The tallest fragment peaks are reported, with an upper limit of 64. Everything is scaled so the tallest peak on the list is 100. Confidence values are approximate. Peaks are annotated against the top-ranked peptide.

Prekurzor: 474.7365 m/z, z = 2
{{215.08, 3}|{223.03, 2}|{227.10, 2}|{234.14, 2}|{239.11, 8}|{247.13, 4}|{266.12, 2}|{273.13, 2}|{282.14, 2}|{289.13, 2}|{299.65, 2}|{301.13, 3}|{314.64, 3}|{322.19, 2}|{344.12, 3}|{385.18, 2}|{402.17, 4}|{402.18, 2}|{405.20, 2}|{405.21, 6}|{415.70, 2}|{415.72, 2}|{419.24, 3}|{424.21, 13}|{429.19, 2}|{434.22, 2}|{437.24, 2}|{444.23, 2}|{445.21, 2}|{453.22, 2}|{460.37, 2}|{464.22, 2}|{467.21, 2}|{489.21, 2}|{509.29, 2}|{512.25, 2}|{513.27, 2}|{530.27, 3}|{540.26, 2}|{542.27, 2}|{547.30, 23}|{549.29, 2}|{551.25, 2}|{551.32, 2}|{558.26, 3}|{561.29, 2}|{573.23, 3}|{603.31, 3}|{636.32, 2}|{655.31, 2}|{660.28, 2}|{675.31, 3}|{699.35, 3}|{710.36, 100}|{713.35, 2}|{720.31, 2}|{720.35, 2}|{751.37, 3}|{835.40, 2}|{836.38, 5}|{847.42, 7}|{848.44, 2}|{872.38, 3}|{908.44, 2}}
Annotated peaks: b(2) at 239.11 | internal-HY-CO at 273.13 | y(2)-NH3 at 289.13 | internal-HY at 301.13 | b(3) at 402.18 | internal-YQL at 405.21 | y(6)-NH3++ at 415.70 | y(3) at 419.24 | y(6)++ at 424.21 | internal-HYQ at 429.19 | y(4)-NH3 at 530.27 | y(4) at 547.30 | y(5) at 710.36 | y(6) at 847.42
Match: THYQLMR
Match confidence: 85%
Mods: none | Formula: C41H65N13O11S | Precursor mass error: -6.6 ppm | Share of listed intensity explained: 61% | Bonds covered: 4 of 6 | Stretches of unproven order: L5-R7

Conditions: Taxonomy: Homo sapiens. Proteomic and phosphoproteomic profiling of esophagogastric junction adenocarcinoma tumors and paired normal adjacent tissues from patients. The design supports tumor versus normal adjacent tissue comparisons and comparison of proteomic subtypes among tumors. Conditions of this sample: material: esophagogastric junction tissue. Proteolysis was carried out with trypsin. The data come from autoflex.